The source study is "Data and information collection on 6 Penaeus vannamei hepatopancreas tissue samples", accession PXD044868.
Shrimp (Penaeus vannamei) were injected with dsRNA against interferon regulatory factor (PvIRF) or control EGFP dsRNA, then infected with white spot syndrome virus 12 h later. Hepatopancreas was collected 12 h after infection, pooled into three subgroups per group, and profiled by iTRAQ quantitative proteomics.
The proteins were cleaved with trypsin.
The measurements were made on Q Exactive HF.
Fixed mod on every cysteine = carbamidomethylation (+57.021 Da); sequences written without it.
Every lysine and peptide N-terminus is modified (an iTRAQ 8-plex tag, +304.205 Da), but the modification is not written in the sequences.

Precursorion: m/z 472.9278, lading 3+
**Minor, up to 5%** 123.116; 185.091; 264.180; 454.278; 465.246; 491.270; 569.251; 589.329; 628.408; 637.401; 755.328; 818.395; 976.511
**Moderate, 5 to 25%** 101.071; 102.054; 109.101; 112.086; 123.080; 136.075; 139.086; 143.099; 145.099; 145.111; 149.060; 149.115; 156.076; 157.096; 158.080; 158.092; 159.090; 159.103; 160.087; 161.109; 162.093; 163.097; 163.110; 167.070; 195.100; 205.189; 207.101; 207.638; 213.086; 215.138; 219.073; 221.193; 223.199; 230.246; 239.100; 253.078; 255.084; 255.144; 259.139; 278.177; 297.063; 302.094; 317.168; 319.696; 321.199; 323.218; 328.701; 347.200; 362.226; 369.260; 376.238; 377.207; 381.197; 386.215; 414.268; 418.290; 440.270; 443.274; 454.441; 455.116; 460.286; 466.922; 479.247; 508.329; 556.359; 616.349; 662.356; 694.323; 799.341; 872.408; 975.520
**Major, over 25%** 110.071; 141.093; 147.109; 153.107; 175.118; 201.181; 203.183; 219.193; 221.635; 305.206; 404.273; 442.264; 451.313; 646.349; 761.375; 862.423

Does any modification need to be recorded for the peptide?
None.

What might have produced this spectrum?
1) HLTDGEIATR (confidence 99%)

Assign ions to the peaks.
ion	m/z
imm(E)	102.05
imm(H)	110.07
imm(R-NH3)	112.09
y1-NH3	158.09
y1	175.12
b1++	221.64
y2-NH3	259.14
b2++	278.18
internal-DGE	302.09
b3-H2O++	319.70
b3++	328.70
y3	347.20
b4-H2O++	377.21
y7++	381.20
b4++	386.22
a1	414.27
b1	442.26
y4	460.29
parent-H2O+++	466.92
b6++	479.25
y5	589.33
a3	628.41
y6	646.35
y7	761.38
y8	862.42
y9	975.52

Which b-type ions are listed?
b1, b2, b3, b4 and b6.

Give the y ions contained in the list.
y1, y3, y4, y5, y6, y7, y8 and y9.